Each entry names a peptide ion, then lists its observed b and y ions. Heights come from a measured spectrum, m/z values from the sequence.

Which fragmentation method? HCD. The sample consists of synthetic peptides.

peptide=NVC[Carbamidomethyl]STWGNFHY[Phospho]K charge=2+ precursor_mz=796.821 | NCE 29
147.113	120	y1
214.119	460	b2
374.149	440	b3
390.142	220	y2
527.201	280	y3
674.270	210	y4
690.266	999	y10^2
739.800	230	y11^2
788.313	739	y5
845.334	779	y6
1031.413	569	y7
1132.461	390	y8
1219.493	919	y9
1379.524	749	y10

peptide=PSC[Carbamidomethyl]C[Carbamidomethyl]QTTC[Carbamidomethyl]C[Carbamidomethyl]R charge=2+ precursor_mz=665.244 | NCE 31
175.119	170	y1
185.092	230	b2
335.150	170	y2
345.123	150	b3
495.180	320	y3
573.201	280	y8^2
596.228	599	y4
616.717	150	y9^2
633.212	140	b5
697.276	669	y5
825.334	440	y6
985.365	759	y7
1145.396	430	y8
1232.427	999	y9

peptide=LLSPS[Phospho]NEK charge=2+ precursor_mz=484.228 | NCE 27
147.113	230	y1
227.175	759	b2
314.207	160	b3
327.628	90	y5^2
371.144	190	y6^2
390.198	180	y3
557.197	170	y4
654.249	130	y5
741.281	999	y6
854.366	140	y7

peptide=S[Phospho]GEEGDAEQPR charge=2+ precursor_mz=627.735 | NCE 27
175.119	100	y1
225.027	120	b2
272.172	490	y2
354.070	410	b3
400.230	190	y3
529.273	190	y4
600.310	290	y5
715.337	150	y6
772.358	809	y7
901.401	999	y8

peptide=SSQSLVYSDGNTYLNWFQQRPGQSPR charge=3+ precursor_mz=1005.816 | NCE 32
175.071	64	b2
175.119	42	y1
272.172	64	y2
303.130	106	b3
359.204	21	y3
390.162	191	b4
503.246	128	b5
600.815	21	y10^2
602.314	85	b6
641.337	170	y6
693.855	42	y11^2
750.876	64	y12^2
807.418	64	y13^2
888.950	64	y14^2
939.474	85	y15^2
996.495	42	y16^2
1025.006	659	y17^2
1082.520	149	y18^2
1126.036	531	y19^2
1207.567	999	y20^2
1257.101	510	y21^2
1313.643	128	y22^2
1357.160	106	y23^2

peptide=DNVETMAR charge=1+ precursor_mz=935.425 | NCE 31
175.119	340	y1
230.077	180	b2
246.156	40	y2
329.146	150	b3
458.188	100	b4
478.244	340	y4
559.236	150	b5
607.287	40	y5
761.313	40	b7
820.398	999	y7

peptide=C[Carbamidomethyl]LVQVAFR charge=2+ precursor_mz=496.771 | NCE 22
175.119	60	y1
274.122	669	b2
310.679	10	y5^2
322.187	100	y2
360.214	50	y6^2
373.190	370	b3
393.224	270	y3
416.756	10	y7^2
492.293	300	y4
501.249	110	b4
600.317	90	b5
620.352	659	y5
671.354	40	b6
719.420	999	y6
818.423	20	b7
832.504	40	y7

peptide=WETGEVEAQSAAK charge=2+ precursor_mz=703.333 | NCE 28
147.113	40	y1
218.150	60	y2
289.187	20	y3
316.129	420	b2
376.219	90	y4
417.177	100	b3
474.198	20	b4
504.278	70	y5
545.772	40	y11^2
575.315	190	y6
603.241	30	b5
702.309	20	b6
704.357	300	y7
803.426	340	y8
932.468	110	y9
989.490	350	y10
1090.537	999	y11
1219.580	170	y12

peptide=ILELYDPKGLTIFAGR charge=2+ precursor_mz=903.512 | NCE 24
356.218	285	b3
747.392	428	b6
790.428	285	y14^2
1059.631	999	y10
1174.658	143	y11

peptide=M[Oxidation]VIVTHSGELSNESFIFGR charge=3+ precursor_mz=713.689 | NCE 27
175.119	53	y1
232.140	179	y2
247.111	568	b2
360.195	389	b3
379.209	452	y3
421.215	63	b8^2
485.737	242	b9^2
492.293	389	y4
542.279	168	b10^2
585.301	74	y10^2
585.795	179	b11^2
639.361	620	y5
642.816	95	b12^2
697.370	53	b6
707.338	242	b13^2
726.393	873	y6
784.402	53	b7
790.379	158	y14^2
840.902	221	y15^2
855.436	410	y7
890.437	358	y16^2
946.979	999	y17^2
969.479	463	y8
970.466	631	b9
1056.511	421	y9
1083.550	221	b10
1169.595	95	y10
1170.582	221	b11
1298.638	63	y11
1355.659	63	y12
1442.691	74	y13

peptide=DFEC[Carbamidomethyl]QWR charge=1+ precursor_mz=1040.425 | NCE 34
175.119	519	y1
263.103	270	b2
361.198	140	y2
392.145	360	b3
489.257	110	y3
552.176	150	b4
649.287	400	y4
680.234	90	b5
778.330	70	y5
866.314	60	b6
925.398	999	y6

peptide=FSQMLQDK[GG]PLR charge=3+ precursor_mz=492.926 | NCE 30
175.119	220	y1
193.132	110	y3^2
235.108	190	b2
288.203	110	y2
314.200	90	y4^2
363.166	180	b3
371.714	30	y5^2
385.256	999	y3
492.285	110	y7^2
494.207	110	b4
557.805	70	y8^2
607.291	90	b5
627.394	290	y4
665.351	130	y10^2
742.421	579	y5
870.479	420	y6
983.563	240	y7
1114.604	150	y8

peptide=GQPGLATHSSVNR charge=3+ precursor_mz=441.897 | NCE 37
175.119	340	y1
186.087	390	b2
289.162	100	y2
350.180	380	y6^2
388.230	60	y3
400.704	150	y7^2
436.223	180	y8^2
475.262	290	y4
492.765	60	y9^2
521.275	210	y10^2
562.294	999	y5
569.802	100	y11^2
625.330	150	b7
699.353	609	y6
800.401	480	y7
871.438	380	y8
984.522	60	y9
1041.544	130	y10

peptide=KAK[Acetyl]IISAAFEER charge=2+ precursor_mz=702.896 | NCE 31
175.119	140	y1
200.139	50	b2
304.162	180	y2
370.245	260	b3
433.204	30	y3
483.329	260	b4
580.273	70	y4
596.413	100	b5
603.330	40	y10^2
651.310	130	y5
683.445	20	b6
722.347	170	y6
754.482	30	b7
809.379	669	y7
825.519	40	b8
922.463	999	y8
972.588	10	b9
1035.547	619	y9
1101.630	40	b10
1205.652	300	y10
1230.673	10	b11
1276.690	430	y11